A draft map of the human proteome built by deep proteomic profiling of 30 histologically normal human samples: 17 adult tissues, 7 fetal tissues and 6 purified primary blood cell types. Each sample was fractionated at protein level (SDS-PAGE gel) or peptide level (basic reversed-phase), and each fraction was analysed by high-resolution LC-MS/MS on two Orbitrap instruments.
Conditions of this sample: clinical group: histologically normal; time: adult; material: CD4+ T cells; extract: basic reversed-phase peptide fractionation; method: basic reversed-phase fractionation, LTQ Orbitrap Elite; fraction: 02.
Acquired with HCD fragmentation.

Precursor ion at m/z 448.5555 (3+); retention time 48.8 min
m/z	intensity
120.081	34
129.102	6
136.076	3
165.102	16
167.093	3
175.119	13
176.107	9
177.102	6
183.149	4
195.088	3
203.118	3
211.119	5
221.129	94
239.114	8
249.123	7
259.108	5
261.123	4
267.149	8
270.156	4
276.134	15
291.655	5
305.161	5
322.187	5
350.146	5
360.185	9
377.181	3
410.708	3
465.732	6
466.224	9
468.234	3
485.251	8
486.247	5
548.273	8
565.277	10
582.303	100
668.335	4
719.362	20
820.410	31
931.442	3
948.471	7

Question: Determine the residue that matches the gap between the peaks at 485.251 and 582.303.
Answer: A difference of 97.052 is observed; it matches proline (P), residue mass 97.053.

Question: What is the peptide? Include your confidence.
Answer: TFFQTHPYFR (99%)

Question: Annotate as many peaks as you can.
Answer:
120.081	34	immonium F
129.102	6	unassigned
136.076	3	immonium Y
165.102	16	unassigned
167.093	3	unassigned
175.119	13	y1
176.107	9	unassigned
177.102	6	unassigned
183.149	4	unassigned
195.088	3	unassigned
203.118	3	unassigned
211.119	5	int. TH-CO
221.129	94	a2
239.114	8	int. TH
249.123	7	b2
259.108	5	unassigned
261.123	4	int. PY
267.149	8	unassigned
270.156	4	unassigned
276.134	15	int. FQ
291.655	5	y4 2+
305.161	5	y2-NH3
322.187	5	y2
350.146	5	unassigned
360.185	9	y5 2+
377.181	3	int. FQT
410.708	3	y6 2+
465.732	6	y7-H2O 2+
466.224	9	y7-NH3 2+
468.234	3	unassigned
485.251	8	y3
486.247	5	unassigned
548.273	8	y8 2+
565.277	10	y4-NH3
582.303	100	y4
668.335	4	unassigned
719.362	20	y5
820.410	31	y6
931.442	3	y7-NH3
948.471	7	y7

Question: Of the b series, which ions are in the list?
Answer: b2.